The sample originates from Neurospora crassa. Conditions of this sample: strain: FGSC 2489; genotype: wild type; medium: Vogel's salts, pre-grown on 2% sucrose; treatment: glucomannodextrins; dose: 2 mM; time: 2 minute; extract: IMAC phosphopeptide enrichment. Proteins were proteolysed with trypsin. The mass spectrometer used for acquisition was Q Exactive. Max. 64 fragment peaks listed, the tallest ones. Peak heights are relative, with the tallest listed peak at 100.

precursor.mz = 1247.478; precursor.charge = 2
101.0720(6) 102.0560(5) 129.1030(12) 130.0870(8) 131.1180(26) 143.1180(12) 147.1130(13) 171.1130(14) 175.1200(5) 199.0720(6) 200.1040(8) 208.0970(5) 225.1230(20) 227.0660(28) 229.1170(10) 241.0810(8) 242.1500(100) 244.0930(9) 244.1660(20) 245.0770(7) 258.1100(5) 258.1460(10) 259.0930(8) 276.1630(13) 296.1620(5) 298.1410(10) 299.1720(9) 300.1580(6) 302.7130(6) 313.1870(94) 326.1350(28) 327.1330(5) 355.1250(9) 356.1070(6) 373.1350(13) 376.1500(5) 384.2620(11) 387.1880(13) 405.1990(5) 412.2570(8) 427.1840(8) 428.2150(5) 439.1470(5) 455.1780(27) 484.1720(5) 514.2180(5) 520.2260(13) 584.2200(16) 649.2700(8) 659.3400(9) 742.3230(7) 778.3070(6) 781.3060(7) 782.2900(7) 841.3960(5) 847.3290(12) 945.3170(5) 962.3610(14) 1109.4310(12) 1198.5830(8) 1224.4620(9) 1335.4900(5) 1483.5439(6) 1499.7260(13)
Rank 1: LQAVEDQEMQDFDS[+79.9663]EEDEEK
Posterior probability: 99%
Chemical formula: C98H149N24O48PS; Backbone bonds with an ion: 9 of 19; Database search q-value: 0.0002; Source protein: U3 small nucleolar RNA-associated protein 11 (NCU03133, Q7SDV7); Observed mass: 2492.941 Da
Fragment matches: 101.0720 -> imm. Q | 102.0560 -> imm. E | 129.1030 -> y1-H2O | 130.0870 -> y1-NH3 | 143.1180 -> int(AV-CO) | 147.1130 -> y1 | 171.1130 -> int(AV) | 200.1040 -> int(QA) | 225.1230 -> b2-NH3 | 227.0660 -> int(ED-H2O) | 229.1170 -> int(VE) | 241.0810 -> int(EE-H2O) | 242.1500 -> b2 | 244.0930 -> int(DQ) | 245.0770 -> int(ED) | 258.1100 -> int(QE) | 258.1460 -> y2-H2O | 259.0930 -> int(EE) | 296.1620 -> b3-NH3 | 299.1720 -> int(QAV) | 300.1580 -> int(AVE) | 313.1870 -> b3 | 355.1250 -> int(EDQ-H2O) | 373.1350 -> int(EDQ) | 384.2620 -> a4 | 387.1880 -> y3-H2O | 405.1990 -> y3 | 412.2570 -> b4 | 428.2150 -> int(QAVE) | 520.2260 -> y4 | 649.2700 -> y5 | 778.3070 -> y6 | 847.3290 -> y7-H3PO4 | 945.3170 -> y7 | 962.3610 -> y8-H3PO4 | 1109.4310 -> y9-H3PO4 | 1224.4620 -> y10-H3PO4 | 1483.5439 -> y12-H3PO4